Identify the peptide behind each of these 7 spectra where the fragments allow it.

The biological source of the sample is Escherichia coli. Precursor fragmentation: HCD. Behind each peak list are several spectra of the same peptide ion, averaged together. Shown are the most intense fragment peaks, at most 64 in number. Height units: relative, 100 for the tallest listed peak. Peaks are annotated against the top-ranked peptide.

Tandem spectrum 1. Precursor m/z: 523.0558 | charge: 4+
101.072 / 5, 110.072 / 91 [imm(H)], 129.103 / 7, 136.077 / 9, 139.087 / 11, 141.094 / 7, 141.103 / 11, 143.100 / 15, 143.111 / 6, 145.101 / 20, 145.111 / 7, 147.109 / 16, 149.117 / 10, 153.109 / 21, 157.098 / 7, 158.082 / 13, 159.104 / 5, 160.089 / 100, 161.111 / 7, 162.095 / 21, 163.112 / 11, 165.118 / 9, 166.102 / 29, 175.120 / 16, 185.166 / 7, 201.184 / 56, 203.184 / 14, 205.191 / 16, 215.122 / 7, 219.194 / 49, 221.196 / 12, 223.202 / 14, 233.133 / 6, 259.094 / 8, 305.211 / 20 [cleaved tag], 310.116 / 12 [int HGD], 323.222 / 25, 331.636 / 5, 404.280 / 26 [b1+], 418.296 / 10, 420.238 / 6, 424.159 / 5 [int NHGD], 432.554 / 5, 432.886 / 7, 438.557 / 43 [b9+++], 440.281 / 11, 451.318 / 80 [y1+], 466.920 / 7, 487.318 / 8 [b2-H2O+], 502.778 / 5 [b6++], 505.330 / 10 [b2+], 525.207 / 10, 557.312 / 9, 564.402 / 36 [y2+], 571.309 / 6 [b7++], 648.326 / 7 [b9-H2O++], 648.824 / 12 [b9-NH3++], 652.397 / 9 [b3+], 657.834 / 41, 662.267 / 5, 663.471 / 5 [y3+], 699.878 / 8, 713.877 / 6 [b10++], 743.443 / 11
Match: (itraq8)-VTFHTNHGDIVIK(itraq8)
How sure: 99%
Alternatives: none found
Chemical formula: C81[13C]14H153N25[15N]2O25
Order not fixed by the main ion series: H4-N6, G8-D9

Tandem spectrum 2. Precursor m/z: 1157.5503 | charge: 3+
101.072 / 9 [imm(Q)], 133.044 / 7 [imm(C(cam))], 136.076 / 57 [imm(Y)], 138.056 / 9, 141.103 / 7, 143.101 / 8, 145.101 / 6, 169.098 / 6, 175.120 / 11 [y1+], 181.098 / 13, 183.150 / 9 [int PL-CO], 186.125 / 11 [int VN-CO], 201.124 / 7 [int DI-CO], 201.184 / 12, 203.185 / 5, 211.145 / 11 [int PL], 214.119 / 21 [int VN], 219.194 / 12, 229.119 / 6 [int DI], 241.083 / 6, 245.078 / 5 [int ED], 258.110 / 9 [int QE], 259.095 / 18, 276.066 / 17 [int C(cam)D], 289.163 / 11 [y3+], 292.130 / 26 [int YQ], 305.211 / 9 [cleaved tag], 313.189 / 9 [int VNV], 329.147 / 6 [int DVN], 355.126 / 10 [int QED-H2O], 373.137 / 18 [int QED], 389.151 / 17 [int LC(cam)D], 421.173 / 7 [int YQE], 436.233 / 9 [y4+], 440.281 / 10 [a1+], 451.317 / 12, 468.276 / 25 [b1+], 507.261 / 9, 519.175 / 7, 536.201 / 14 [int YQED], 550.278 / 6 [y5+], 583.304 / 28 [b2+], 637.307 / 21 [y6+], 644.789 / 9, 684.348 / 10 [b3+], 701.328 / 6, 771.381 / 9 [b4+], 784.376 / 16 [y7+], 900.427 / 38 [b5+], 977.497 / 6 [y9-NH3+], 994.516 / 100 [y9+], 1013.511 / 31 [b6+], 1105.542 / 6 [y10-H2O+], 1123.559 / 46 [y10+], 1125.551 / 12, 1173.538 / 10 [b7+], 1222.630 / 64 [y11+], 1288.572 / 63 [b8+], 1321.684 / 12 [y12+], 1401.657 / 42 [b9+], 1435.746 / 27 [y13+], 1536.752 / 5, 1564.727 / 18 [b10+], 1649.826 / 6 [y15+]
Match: (itraq8)-YDTSELC(cam)DIYQEDVNVVEPLFSNFGGR
How sure: 99%
Alternatives: none found
Chemical formula: C146[13C]7H228N37[15N]O52S
Order not fixed by the main ion series: Q11-E12, D13-V14, P19-L20

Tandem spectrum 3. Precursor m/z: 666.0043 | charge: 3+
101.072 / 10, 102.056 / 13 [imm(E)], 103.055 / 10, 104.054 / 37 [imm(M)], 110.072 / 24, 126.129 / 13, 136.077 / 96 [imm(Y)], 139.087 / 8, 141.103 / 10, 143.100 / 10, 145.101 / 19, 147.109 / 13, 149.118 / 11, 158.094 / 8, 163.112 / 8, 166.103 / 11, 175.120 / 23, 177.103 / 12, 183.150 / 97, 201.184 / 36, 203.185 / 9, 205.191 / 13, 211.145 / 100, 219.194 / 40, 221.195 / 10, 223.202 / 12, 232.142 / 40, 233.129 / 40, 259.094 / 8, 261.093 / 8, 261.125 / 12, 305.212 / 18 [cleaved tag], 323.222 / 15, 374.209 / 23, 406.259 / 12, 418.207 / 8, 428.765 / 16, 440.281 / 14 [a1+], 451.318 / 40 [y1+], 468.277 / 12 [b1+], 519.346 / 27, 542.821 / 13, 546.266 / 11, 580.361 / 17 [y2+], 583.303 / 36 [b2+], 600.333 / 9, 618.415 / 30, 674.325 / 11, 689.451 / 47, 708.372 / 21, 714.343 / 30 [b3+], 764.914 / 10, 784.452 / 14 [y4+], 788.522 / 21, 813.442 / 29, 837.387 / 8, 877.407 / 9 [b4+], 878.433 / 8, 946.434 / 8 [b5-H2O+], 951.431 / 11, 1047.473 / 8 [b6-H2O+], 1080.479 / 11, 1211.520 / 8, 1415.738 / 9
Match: (itraq8)-YDMYSTFGFEK(itraq8)
How sure: 99%
Alternatives: none found
Chemical formula: C79[13C]14H134N18[15N]2O26S
Order not fixed by the main ion series: S5-F7, G8-F9

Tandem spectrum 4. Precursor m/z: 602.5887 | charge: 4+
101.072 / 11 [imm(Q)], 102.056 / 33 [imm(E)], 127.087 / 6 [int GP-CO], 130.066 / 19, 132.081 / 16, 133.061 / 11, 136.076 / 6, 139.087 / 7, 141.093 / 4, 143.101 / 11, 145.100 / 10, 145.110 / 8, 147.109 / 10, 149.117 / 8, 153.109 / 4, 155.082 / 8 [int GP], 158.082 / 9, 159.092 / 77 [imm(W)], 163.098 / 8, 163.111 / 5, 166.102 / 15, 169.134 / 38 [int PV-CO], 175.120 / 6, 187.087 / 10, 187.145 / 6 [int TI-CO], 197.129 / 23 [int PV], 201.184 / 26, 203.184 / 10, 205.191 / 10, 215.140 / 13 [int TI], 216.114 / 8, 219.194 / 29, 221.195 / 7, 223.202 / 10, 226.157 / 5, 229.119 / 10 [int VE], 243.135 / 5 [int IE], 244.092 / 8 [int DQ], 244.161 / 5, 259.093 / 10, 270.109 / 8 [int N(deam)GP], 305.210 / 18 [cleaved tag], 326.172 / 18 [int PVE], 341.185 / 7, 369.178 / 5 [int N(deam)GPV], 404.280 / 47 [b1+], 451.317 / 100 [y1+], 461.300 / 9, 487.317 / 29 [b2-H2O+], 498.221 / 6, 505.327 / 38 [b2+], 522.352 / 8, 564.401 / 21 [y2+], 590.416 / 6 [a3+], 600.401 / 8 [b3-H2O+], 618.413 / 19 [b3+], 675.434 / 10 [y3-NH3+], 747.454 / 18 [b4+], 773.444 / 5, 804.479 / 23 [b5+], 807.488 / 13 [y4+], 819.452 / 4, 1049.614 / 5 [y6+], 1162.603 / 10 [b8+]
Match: (itraq8)-VTIEGWN(deam)GPVEIDQIK(itraq8)
How sure: 99%
Alternatives: none found
Chemical formula: C95[13C]14H175N25[15N]2O33
Order not fixed by the main ion series: W6-G8, P9-V10, E11-I12, D13-Q14

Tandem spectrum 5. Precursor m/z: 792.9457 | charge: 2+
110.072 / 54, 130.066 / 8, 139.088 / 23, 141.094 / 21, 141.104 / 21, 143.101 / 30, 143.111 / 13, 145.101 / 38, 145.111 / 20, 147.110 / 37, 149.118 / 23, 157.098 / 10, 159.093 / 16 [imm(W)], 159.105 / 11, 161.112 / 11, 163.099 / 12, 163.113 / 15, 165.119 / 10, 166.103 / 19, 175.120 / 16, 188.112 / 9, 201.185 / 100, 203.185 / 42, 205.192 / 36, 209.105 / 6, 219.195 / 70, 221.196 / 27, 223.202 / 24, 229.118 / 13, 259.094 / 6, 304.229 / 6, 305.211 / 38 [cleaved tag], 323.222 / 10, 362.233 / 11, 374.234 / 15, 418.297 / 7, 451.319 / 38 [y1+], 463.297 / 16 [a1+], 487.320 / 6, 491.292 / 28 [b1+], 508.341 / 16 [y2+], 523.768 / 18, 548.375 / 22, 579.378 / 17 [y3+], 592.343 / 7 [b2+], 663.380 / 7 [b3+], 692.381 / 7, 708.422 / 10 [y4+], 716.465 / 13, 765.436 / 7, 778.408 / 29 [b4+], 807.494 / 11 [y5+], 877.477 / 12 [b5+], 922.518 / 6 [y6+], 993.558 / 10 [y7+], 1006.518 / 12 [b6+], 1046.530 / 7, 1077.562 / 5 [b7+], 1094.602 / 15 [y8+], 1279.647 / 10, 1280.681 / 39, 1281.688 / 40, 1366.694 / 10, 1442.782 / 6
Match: (itraq8)-WTADVEAGK(itraq8)
How sure: 99%
Alternatives: none found
Chemical formula: C57[13C]14H113N17[15N]2O21
Order not fixed by the main ion series: none

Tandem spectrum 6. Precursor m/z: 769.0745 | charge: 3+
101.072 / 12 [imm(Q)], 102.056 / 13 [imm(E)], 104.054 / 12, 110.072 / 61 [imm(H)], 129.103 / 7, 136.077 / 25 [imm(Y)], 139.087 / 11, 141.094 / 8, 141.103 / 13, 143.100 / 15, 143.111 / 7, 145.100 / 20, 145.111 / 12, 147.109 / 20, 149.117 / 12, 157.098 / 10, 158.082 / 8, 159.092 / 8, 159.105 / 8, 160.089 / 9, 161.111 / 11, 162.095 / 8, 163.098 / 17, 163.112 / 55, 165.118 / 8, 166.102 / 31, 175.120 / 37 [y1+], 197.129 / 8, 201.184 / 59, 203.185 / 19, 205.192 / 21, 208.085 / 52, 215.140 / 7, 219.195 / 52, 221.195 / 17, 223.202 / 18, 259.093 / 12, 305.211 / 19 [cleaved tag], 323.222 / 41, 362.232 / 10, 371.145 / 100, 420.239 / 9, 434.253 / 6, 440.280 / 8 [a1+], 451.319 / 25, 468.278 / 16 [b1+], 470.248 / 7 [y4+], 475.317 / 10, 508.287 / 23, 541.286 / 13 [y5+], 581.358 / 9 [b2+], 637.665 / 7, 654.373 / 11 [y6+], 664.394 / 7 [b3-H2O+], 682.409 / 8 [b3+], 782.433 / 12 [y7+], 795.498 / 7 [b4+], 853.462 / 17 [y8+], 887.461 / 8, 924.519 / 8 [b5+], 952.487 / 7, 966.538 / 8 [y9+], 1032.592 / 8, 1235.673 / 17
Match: (itraq8)-YITIENN(deam)DALAQLAGHTR
How sure: 55%
Alternatives: (itraq8)-YITIEN(deam)NDALAQLAGHTR (confidence 40%)

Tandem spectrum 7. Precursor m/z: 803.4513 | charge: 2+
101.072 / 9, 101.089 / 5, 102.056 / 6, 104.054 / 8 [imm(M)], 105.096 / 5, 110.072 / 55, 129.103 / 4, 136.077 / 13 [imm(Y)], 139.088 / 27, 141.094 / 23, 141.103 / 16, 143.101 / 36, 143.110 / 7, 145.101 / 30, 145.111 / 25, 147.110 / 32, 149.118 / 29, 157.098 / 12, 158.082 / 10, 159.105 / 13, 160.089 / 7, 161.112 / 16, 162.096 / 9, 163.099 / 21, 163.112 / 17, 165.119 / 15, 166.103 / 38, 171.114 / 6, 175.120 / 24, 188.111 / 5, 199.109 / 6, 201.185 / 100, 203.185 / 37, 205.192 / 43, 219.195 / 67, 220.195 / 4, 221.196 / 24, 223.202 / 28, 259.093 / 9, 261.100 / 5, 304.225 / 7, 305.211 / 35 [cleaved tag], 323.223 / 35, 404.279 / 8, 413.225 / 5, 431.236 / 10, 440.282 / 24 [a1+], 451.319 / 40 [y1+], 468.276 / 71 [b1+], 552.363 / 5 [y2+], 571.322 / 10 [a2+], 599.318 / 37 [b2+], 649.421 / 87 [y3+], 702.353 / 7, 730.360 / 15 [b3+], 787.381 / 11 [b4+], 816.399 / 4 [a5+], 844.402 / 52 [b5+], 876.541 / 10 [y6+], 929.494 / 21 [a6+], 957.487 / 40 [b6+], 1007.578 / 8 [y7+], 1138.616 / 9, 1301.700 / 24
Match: (itraq8)-YMMGGIPTK(itraq8)
How sure: 99%
Alternatives: none found
Chemical formula: C58[13C]14H120N16[15N]2O18S2
Order not fixed by the main ion series: none